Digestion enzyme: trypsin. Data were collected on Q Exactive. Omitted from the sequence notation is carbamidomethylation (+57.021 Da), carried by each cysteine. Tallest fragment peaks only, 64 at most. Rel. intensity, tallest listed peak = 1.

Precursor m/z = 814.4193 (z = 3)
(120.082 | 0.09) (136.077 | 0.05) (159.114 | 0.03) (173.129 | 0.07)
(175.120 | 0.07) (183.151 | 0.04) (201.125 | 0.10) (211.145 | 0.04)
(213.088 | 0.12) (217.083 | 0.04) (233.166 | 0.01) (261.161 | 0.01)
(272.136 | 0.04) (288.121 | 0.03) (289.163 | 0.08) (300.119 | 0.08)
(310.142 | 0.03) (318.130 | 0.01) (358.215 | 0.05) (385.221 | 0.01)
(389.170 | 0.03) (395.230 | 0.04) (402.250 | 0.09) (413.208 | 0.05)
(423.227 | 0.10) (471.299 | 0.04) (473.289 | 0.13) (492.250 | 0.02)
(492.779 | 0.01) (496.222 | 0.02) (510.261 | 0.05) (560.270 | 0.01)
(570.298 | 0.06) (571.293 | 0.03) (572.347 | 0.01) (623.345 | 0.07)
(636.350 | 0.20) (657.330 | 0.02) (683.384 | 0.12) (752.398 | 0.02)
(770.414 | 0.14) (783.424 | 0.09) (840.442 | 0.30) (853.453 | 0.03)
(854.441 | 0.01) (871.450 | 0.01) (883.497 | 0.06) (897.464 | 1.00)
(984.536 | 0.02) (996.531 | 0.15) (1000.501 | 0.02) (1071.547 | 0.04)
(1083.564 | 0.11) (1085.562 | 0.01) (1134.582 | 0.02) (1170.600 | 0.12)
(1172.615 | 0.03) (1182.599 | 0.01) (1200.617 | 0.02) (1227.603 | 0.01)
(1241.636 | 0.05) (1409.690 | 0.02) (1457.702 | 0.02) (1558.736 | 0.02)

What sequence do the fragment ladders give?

For the precursor at m/z 814.4193 in charge state 3+, the neutral mass is 2440.236 Da.

The y-ion series, read from the C-terminus, with a start of 19.018 (water plus a proton):
y1 175.120: +156.102 = R
y2 289.163: +114.043 = N
y3 402.250: +113.087 = L/I
y4 473.289: +71.039 = A
y5 636.350: +163.061 = Y
y6 783.424: +147.074 = F
y7 840.442: +57.018 = G
y8 897.464: +57.022 = G
y9 996.531: +99.067 = V
y10 1083.564: +87.033 = S
y11 1170.600: +87.036 = S
y12 1241.636: +71.036 = A
y14 1457.702: +216.066 = perhaps D + T, or E + S (order unknown)
Step from the final y ion to the whole peptide (MH+): 983.54 = an unread stretch

b ions: N-terminus first, starting mass one proton (1.007):
b2 201.125: +200.118 = perhaps L/I + S, or T + V (order unknown)
b4 413.208: +212.083 = perhaps D + P (order unknown)
b5 510.261: +97.053 = P
b6 623.345: +113.084 = L/I
b7 770.414: +147.069 = F
b8 883.497: +113.083 = L/I
b9 984.536: +101.039 = T
b11 1200.617: +216.081 = perhaps D + T, or E + S (order unknown)

The steps fix [gap 200.118][gap 212.083]PLFLT[gap 216.081]ASSVGGFYALNR, where a mass stands for residues that they leave open. L is written for L/I.

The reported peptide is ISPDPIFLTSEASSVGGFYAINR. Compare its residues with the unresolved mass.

IS accounts for the 200.118 gap (calc. 200.116).
PD accounts for the 212.083 gap (calc. 212.080).
SE accounts for the 216.081 gap (calc. 216.075).
Whole peptide: calculated 2440.227 Da, measured 2440.236.

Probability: 0.99
Fragment ions:
  897.464 y_8
  840.442 y_7
  636.350 y_5
  996.531 y_9
  770.414 b_7
  473.289 y_4
  1170.600 y_11
  213.088 int PD
  683.384 int PDPIFL
  1083.564 y_10
  201.125 b_2
  423.227 int PDPI
  402.250 y_3
  783.424 y_6
  120.082 imm F
  289.163 y_2
  300.119 int SPD
  623.345 b_6
  175.120 y_1
  173.129 a_2
  883.497 b_8
  570.298 int PDPIF
  358.215 int PIF
  510.261 b_5
  1241.636 y_12
  413.208 b_4
  136.077 imm Y
  183.151 int PI-CO
  272.136 y_2-NH3
  211.145 int PI
  217.083 int SE
  471.299 int PIFL
  389.170 int TSEA
  310.142 int PDP
  288.121 int SEA
  492.250 b_5-H2O
  752.398 b_7-H2O
  1457.702 y_14
  984.536 b_9
  1200.617 b_11
  318.130 int TSE
  572.347 int PIFLT
  233.166 int IF-CO
  1182.599 b_11-H2O
  385.221 y_3-NH3
  261.161 int IF